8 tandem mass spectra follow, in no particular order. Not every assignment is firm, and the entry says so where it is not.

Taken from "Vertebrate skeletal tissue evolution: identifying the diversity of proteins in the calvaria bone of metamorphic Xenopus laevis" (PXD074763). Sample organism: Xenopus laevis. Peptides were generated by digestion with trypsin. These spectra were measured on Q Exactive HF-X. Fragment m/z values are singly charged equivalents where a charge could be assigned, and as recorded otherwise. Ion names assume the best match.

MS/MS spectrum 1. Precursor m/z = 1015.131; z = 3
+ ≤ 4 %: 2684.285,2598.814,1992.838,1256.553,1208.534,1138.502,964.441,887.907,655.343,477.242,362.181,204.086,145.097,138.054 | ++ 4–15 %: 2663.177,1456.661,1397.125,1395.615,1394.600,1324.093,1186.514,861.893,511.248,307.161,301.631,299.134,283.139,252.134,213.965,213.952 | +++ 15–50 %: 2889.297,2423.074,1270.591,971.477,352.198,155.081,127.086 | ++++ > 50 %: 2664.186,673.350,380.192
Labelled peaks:
| m/z | ion |
|---|---|
| 127.086 | a2 |
| 155.081 | b2 |
| 252.134 | b3 |
| 283.139 | GAPG internal |
| 299.134 | P(ox)GQ internal |
| 352.198 | a5 |
| 362.181 | b5-H2O |
| 380.192 | b5 |
| 477.242 | b6 |
| 655.343 | y7-H2O |
| 673.350 | y7 |
| 971.477 | y10 |
| 1270.591 | y13 |
| 1324.093 | y28-NH3^2 |
| 1456.661 | y15 |
| 2423.074 | y25 |
| 2664.186 | y28 |
| 2889.297 | y31 |
First choice: GPPGAPGSP(ox)GAQGFQGHAGEP(ox)GEP(ox)GQP(ox)GP(ox)VGSK 30%

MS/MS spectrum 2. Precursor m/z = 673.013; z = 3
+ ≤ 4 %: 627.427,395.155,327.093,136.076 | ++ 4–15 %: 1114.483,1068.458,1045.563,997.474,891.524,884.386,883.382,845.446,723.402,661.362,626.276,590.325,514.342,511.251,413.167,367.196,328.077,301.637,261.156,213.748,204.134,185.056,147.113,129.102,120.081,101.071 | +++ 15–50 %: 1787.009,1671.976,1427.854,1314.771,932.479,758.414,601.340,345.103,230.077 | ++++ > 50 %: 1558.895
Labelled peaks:
| m/z | ion |
|---|---|
| 101.071 | Imm-Q |
| 129.102 | y1-H2O |
| 136.076 | Imm-Y |
| 147.113 | y1 |
| 204.134 | y2 |
| 261.156 | y3 |
| 511.251 | y5 |
| 626.276 | y6 |
| 723.402 | b7 |
| 883.382 | y8 |
| 1068.458 | y10 |
First choice: VN(deam)ANPIIIIGQEQDSYGGK 50% / VNAN(deam)PIIIIGQEQDSYGGK 35%
The site of the modification is ambiguous.

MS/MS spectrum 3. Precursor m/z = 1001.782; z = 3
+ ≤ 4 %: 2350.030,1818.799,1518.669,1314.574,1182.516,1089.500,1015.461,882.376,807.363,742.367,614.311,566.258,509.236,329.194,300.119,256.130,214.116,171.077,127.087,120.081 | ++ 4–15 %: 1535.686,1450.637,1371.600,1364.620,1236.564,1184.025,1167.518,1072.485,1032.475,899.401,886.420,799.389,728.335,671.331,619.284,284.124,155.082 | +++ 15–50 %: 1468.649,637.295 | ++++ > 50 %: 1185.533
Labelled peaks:
| m/z | ion |
|---|---|
| 120.081 | Imm-F |
| 127.087 | a2 |
| 155.082 | b2 |
| 171.077 | P(ox)G internal |
| 284.124 | PGE internal |
| 300.119 | GEP(ox) internal |
| 329.194 | y3 |
| 509.236 | b6 |
| 566.258 | b7 |
| 614.311 | y6 |
| 619.284 | b8-H2O |
| 637.295 | b8 |
| 671.331 | y7 |
| 742.367 | y8 |
| 799.389 | y9 |
| 807.363 | b10 |
| 886.420 | y10 |
| 1015.461 | y11 |
| 1032.475 | b12 |
| 1072.485 | y12 |
| 1089.500 | b13 |
| 1167.518 | y13-H2O |
| 1184.025 | y25^2 |
| 1185.533 | y13 |
| 1236.564 | b14 |
| 1314.574 | y14 |
| 1364.620 | b15 |
| 1371.600 | y15 |
| 1450.637 | y16-H2O |
| 1468.649 | y16 |
| 1518.669 | b17-NH3 |
| 1535.686 | b17 |
| 1818.799 | b20 |
| 2350.030 | y25-NH3 |
First choice: GPP(ox)GPSGAP(ox)GPQGFQGNPGEP(ox)GESGAGGPMGPR 65%

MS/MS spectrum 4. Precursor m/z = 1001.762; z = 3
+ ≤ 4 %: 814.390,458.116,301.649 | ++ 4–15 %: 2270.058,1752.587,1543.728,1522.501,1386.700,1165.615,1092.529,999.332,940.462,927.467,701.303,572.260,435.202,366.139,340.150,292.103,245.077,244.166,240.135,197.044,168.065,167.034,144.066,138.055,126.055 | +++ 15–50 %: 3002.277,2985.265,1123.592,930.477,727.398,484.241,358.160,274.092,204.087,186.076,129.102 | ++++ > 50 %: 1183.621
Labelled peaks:
| m/z | ion |
|---|---|
| 129.102 | y1-H2O |
| 435.202 | y3 |
| 458.116 | b4-H2O |
| 572.260 | y4 |
| 701.303 | y5 |
| 814.390 | y6 |
| 927.467 | y7 |
| 999.332 | b8 |
| 1123.592 | y9 |
| 1522.501 | b12 |
| 1752.587 | b14 |
| 2270.058 | y18 |
First choice: C(pyrocam)C(cam)TAEEHQTC(cam)FDTEKPVLIEHC(cam)QK 40%

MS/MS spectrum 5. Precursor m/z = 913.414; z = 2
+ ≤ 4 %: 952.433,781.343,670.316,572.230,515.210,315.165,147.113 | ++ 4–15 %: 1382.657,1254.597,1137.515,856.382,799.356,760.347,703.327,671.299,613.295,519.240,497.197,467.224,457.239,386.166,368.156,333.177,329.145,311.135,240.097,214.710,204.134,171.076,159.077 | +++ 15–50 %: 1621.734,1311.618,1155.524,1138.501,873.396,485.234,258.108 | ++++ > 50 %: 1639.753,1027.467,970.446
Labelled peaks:
| m/z | ion |
|---|---|
| 147.113 | y1 |
| 159.077 | a2 |
| 171.076 | P(ox)G internal |
| 204.134 | y2 |
| 240.097 | P(ox)GS-H2O internal |
| 258.108 | P(ox)GS internal |
| 315.165 | y3-H2O |
| 329.145 | P(ox)GSA internal |
| 333.177 | y3 |
| 386.166 | P(ox)GSAG internal |
| 485.234 | P(ox)GSAGV internal |
| 497.197 | b6-H2O |
| 515.210 | b6 |
| 519.240 | y5 |
| 572.230 | b7 |
| 671.299 | b8 |
| 703.327 | y7 |
| 760.347 | y8 |
| 781.343 | b9-H2O |
| 799.356 | b9 |
| 856.382 | b10 |
| 873.396 | y9 |
| 952.433 | y10-H2O |
| 970.446 | y10 |
| 1027.467 | y11 |
| 1137.515 | y12-H2O |
| 1138.501 | y12-NH3 |
| 1155.524 | y12 |
| 1254.597 | y13 |
| 1311.618 | y14 |
| 1382.657 | y15 |
| 1621.734 | y18-H2O |
| 1639.753 | y18 |
First choice: GEP(ox)GSAGVQGPP(ox)GPSGEEGK 70%

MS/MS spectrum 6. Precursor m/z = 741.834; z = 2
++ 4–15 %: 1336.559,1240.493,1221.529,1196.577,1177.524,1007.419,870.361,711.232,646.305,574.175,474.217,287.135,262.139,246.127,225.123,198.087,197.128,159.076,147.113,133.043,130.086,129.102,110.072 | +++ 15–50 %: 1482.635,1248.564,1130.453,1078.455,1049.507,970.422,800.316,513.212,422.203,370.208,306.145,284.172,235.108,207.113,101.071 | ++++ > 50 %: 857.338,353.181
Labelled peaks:
| m/z | ion |
|---|---|
| 110.072 | Imm-H |
| 129.102 | y1-H2O |
| 130.086 | y1-NH3 |
| 147.113 | y1 |
| 207.113 | a2 |
| 235.108 | b2 |
| 262.139 | y2 |
| 306.145 | b3 |
| 870.361 | y7 |
| 1007.419 | y8 |
| 1078.455 | y9 |
| 1177.524 | y10 |
| 1221.529 | b11 |
| 1248.564 | y11 |
| 1336.559 | b12 |
First choice: SFAVAHWSTPDDK, carrying a sodium ion in place of a proton (+21.982 Da) at an undetermined site 90%

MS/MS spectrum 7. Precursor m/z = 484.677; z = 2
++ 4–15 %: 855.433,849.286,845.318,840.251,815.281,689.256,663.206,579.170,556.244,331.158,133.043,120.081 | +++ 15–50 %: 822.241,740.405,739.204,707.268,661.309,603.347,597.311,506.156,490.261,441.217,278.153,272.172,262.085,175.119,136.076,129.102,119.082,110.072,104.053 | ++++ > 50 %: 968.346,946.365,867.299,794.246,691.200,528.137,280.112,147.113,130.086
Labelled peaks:
| m/z | ion |
|---|---|
| 104.053 | Imm-M |
| 129.102 | y1-H2O |
| 130.086 | y1-NH3 |
| 133.043 | Imm-C(cam) |
| 136.076 | Imm-Y |
| 147.113 | y1 |
| 262.085 | b2 |
| 278.153 | y2 |
| 441.217 | y3 |
| 528.137 | b4 |
| 663.206 | a5 |
| 689.256 | y5-H2O |
| 691.200 | b5 |
| 707.268 | y5 |
| 794.246 | a6 |
| 822.241 | b6 |
| 849.286 | y6-H2O |
| 867.299 | y6 |
| 968.346 | prec |
First choice: TC(cam)EDYMK + a sodium ion in place of a proton (+21.982 Da) (site open) 90%

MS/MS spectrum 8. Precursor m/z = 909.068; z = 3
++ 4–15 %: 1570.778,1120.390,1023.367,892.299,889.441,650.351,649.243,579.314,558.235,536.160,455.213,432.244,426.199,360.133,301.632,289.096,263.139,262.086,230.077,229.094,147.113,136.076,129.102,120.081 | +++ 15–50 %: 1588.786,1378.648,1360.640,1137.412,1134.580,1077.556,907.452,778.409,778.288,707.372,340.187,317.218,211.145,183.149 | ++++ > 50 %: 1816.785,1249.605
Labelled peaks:
| m/z | ion |
|---|---|
| 120.081 | Imm-F |
| 129.102 | y1-H2O |
| 147.113 | y1 |
| 183.149 | PL-CO internal |
| 211.145 | PL internal |
| 229.094 | GGN internal |
| 230.077 | N(deam)GG internal |
| 262.086 | b2 |
| 317.218 | y3 |
| 340.187 | PLE internal |
| 360.133 | MGGN internal |
| 432.244 | y4 |
| 455.213 | PLEN(deam) internal |
| 536.160 | b4 |
| 579.314 | y5 |
| 649.243 | b5 |
| 650.351 | y6 |
| 707.372 | y7 |
| 778.288 | b6 |
| 778.409 | y8 |
| 889.441 | y9-H2O |
| 892.299 | b7-NH3 |
| 907.452 | y9 |
| 1023.367 | b9 |
| 1077.556 | y11 |
| 1120.390 | b10-NH3 |
| 1134.580 | y12 |
| 1137.412 | b10 |
| 1249.605 | y13 |
| 1360.640 | y14-H2O |
| 1378.648 | y14 |
| 1570.778 | y16-H2O |
| 1588.786 | y16 |
First choice: NM(ox)NC(cam)IEMGGNPLEN(deam)GGIEAGAFDGLK 99%